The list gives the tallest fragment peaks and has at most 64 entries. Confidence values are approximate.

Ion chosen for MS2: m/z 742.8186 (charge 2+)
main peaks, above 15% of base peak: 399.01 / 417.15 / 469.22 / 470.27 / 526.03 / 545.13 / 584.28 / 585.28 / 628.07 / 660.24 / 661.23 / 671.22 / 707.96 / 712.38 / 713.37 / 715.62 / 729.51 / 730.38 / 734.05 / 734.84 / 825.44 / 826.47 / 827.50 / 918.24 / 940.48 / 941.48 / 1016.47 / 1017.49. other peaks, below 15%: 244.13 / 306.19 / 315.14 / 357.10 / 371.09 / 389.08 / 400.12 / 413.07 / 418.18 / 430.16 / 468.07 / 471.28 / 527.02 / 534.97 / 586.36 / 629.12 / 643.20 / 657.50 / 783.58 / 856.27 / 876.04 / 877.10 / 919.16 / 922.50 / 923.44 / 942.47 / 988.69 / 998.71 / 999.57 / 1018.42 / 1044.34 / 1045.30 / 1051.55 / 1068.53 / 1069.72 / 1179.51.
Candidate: C[Pyro-carbamidomethyl]SWQDLKDYMR
ID confidence: 0.90
Runners-up: none close
Monoisotopic mass: 1483.6224 Da
Backbone bonds with an ion: 8 of 10
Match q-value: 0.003
Residues the ladder does not order: C1-S2, M10-R11
Assignments:
306.19,y2+
389.08,a3+
417.15,b3+
418.18,b3+ isotope
469.22,y3+
470.27,y3+ isotope
534.97,y8++
545.13,b4+
584.28,y4+
585.28,y4+ isotope
628.07,y9++
643.20,b5-NH3+
660.24,b5+
661.23,b5+ isotope
712.38,y5+
713.37,y5+ isotope
734.05,precursor-H2O++
825.44,y6+
826.47,y6+ isotope
922.50,y7-H2O+
940.48,y7+
941.48,y7+ isotope
1016.47,b8+
1017.49,b8+ isotope
1051.55,y8-NH3+
1068.53,y8+
1069.72,y8+ isotope
1179.51,b9+

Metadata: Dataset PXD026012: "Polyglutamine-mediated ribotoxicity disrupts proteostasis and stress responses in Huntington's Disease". Species listed for the study: Homo sapiens and Mus musculus. Sample conditions: method: CID, ion trap MS/MS peak list (MaxQuant). Digest: trypsin. Fragment masses are of low resolution, good to about 0.5 m/z.